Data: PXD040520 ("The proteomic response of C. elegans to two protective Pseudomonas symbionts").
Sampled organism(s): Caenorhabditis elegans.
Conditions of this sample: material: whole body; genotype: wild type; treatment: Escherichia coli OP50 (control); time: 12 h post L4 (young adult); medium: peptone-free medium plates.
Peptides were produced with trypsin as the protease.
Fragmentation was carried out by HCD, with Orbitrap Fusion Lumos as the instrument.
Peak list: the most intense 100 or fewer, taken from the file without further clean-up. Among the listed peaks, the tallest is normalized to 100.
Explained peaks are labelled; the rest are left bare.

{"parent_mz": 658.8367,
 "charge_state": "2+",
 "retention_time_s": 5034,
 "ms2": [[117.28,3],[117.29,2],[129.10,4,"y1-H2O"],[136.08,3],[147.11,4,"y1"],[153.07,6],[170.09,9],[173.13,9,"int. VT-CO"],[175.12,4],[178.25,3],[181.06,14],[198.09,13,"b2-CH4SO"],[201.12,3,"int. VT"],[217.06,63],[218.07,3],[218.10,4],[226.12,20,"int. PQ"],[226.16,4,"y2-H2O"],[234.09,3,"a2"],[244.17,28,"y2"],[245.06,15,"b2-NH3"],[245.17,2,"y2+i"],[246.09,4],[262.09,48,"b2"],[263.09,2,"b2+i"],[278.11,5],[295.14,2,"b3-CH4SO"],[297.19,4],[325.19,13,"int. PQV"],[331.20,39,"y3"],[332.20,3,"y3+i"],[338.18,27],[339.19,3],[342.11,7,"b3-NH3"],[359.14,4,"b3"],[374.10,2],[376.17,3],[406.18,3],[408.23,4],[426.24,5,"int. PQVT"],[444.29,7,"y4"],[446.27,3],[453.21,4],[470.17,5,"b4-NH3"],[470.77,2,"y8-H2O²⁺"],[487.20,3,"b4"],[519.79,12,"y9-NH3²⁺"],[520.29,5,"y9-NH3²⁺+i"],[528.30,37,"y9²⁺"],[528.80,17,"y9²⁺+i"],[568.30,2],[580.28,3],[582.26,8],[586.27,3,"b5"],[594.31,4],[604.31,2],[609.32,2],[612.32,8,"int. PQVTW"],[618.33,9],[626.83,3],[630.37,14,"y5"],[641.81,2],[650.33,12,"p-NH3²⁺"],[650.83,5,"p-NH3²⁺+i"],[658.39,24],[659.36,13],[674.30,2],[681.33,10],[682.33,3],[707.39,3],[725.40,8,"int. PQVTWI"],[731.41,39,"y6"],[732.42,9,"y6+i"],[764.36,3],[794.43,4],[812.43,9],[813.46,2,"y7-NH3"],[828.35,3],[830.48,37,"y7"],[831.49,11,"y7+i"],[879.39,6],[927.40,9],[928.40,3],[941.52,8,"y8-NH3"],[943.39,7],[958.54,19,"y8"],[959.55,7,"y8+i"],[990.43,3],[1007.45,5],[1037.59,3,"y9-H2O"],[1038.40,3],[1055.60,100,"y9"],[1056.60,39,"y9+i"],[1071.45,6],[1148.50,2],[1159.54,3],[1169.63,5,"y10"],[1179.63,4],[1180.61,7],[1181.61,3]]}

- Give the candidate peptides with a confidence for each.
  #1 M[Oxidation]NPQVTWISPK (near certain, 99%)
Likely co-fragmented peptide: NM[Oxidation]QDMVEDYR/2 at m/z 658.77, with y1 = 175.12, y2 = 338.18, y3 = 453.21, y4 = 582.26, y5 = 681.33, y7 = 927.40